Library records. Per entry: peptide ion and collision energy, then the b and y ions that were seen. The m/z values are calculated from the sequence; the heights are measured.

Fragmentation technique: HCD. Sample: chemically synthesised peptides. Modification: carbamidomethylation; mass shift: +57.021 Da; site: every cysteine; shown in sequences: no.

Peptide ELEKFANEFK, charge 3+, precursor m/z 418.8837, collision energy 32
```
147.113; 53 y1+
243.134; 6 b2+
294.181; 100 y2+
423.224; 18 y3+
442.237; 18 y7++
506.759; 4 y8++
537.267; 63 y4+
608.304; 51 y5+
755.372; 59 y6+
883.467; 2 y7+
```

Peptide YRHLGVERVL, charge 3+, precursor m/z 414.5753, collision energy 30
```
132.102; 3 y1+
229.119; 24 b3++
231.170; 2 y2+
285.661; 7 b4++
308.195; 2 y5++
314.172; 19 b5++
320.172; 28 b2+
363.706; 3 b6++
387.271; 10 y3+
393.248; 3 y7++
428.227; 2 b7++
457.231; 100 b3+
461.777; 3 y8++
506.278; 5 b8++
516.314; 41 y4+
539.828; 8 y9++
570.315; 4 b4+
615.382; 26 y5+
627.336; 12 b5+
672.404; 94 y6+
785.488; 8 y7+
```

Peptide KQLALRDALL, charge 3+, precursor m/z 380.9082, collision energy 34
```
132.102; 100 y1+
245.186; 2 y2+
257.161; 8 b2+
355.737; 3 b6++
370.245; 6 b3+
413.251; 50 b7++
431.250; 4 y4+
441.282; 2 b4+
448.769; 41 b8++
505.311; 7 b9++
587.351; 1 y5+
700.435; 1 y6+
710.467; 1 b6+
825.494; 6 b7+
896.531; 14 b8+
```

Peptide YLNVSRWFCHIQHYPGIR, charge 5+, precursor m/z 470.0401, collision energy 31
```
175.119; 11 y1+
221.642; 29 y4++
277.155; 5 b2+
288.203; 2 y2+
303.174; 3 y5++
345.224; 18 y3+
371.703; 4 y6++
391.198; 2 b3+
442.277; 100 y4+
492.275; 3 y8++
560.804; 3 y9++
605.341; 12 y5+
613.792; 1 b9++
619.642; 14 y14+++
640.819; 2 y10++
652.665; 11 y15+++
682.322; 3 b10++
690.680; 14 y16+++
714.354; 1 y11++
738.864; 2 b11++
742.399; 10 y6+
802.893; 2 b12++
870.458; 8 y7+
983.542; 2 y8+
```

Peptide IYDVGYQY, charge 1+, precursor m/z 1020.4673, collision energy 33
```
182.081; 4 y1+
277.155; 25 b2+
310.140; 21 y2+
392.182; 100 b3+
473.203; 4 y3+
491.250; 3 b4+
548.271; 14 b5+
629.293; 3 y5+
711.335; 6 b6+
```

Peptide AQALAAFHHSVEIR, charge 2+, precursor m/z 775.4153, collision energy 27
```
175.119; 20 y1+
200.103; 40 b2+
271.140; 80 b3+
288.203; 80 y2+
384.224; 20 b4+
455.261; 20 b5+
526.298; 20 b6+
548.288; 20 y9++
583.807; 40 y10++
603.346; 40 y5+
640.349; 60 y11++
675.867; 80 y12++
740.405; 100 y6+
810.426; 40 b8+
877.464; 100 y7+
947.485; 20 b9+
1024.532; 80 y8+
1095.569; 100 y9+
1166.607; 80 y10+
1262.628; 40 b12+
1279.691; 20 y11+
1350.728; 40 y12+
```

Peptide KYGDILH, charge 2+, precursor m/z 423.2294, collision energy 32
```
156.077; 100 y1+
269.161; 23 y2+
292.166; 2 b2+
382.245; 5 y3+
464.214; 5 b4+
497.272; 1 y4+
554.293; 20 y5+
577.298; 6 b5+
690.382; 3 b6+
717.357; 23 y6+
```

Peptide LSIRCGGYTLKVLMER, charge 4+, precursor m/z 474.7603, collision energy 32
```
175.119; 16 y1+
201.123; 11 b2+
304.162; 5 y2+
388.228; 14 y6++
435.202; 17 y3+
444.770; 3 y7++
476.244; 1 y12+++
495.294; 6 y8++
504.750; 2 b9++
528.278; 4 y13+++
548.286; 48 y4+
565.973; 26 y14+++
576.826; 2 y9++
594.983; 100 y15+++
605.337; 2 y10++
625.340; 1 b11++
630.339; 2 b5+
633.847; 3 y11++
647.354; 66 y5+
674.874; 2 b12++
713.863; 3 y12++
731.416; 1 b13++
744.382; 2 b7+
775.449; 30 y6+
888.534; 8 y7+
1008.493; 23 b9+
```

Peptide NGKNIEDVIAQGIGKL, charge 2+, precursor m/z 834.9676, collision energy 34
```
132.102; 20 y1+
260.197; 33 y2+
300.167; 44 b3+
317.218; 100 y3+
414.210; 78 b4+
430.302; 19 y4+
487.324; 74 y5+
527.294; 42 b5+
615.382; 25 y6+
656.336; 17 b6+
686.420; 77 y7+
771.363; 22 b7+
799.504; 16 y8+
870.432; 36 b8+
898.572; 23 y9+
983.516; 19 b9+
1013.599; 34 y10+
1142.642; 75 y11+
1239.633; 11 b12+
1255.726; 26 y12+
1352.717; 12 b13+
1369.769; 42 y13+
```

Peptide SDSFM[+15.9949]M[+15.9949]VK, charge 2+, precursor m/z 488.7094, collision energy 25
```
147.113; 38 y1+
203.066; 66 b2+
246.181; 13 y2+
290.098; 14 b3+
344.164; 6 y5++
387.680; 37 y6++
393.217; 12 y3+
445.193; 9 y7++
540.252; 48 y4+
687.320; 35 y5+
774.352; 100 y6+
889.379; 9 y7+
```